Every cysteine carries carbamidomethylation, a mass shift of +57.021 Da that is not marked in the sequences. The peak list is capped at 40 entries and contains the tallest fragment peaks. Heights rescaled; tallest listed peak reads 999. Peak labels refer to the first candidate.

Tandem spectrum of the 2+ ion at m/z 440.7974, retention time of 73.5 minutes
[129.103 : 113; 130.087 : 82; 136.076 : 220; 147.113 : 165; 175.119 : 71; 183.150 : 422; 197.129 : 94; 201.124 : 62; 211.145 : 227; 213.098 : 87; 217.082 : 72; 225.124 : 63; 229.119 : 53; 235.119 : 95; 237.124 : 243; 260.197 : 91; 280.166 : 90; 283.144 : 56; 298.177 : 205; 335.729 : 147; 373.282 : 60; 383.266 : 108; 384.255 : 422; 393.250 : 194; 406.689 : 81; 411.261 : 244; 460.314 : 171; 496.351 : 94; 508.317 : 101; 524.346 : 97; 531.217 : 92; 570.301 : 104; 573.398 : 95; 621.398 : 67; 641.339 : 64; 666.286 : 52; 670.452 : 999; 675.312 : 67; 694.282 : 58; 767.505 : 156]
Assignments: 147.113 = y1 +K | 260.197 = y2 +I | 460.314 = y4 +VT | 670.452 = y6 +LP | 335.729 = y6^2+ | 767.505 = y7 +P | 384.255 = y7^2+ | 211.145 = b2 +LP | 621.398 = b6 | 129.103 = y1-H2O | 130.087 = y1-NH3 | 183.150 = a2 | 197.129 = int(PV) | 201.124 = int(VT) | 280.166 = int(PVT-H2O) | 298.177 = int(PVT) | 411.261 = int(LPVT) | 508.317 = int(PLPVT)
Top hit: LPLPVTIK
Estimated probability: 75%
Competing matches: none of these (prob. 25%)
Observed mass: 879.580 Da

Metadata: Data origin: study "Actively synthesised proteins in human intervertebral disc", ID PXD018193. Origin (species): Homo sapiens. Sample details: material: nucleus pulposus; treatment: ex vivo explant culture with heavy arginine and lysine in hypoxia (1% oxygen); time: 7 days; medium: arginine- and lysine-free alpha-MEM with 10% dialysed FBS, Arg6 and Lys4. Proteins were subjected to digestion with trypsin. Spectra from Orbitrap Fusion Lumos, fragmentation method HCD.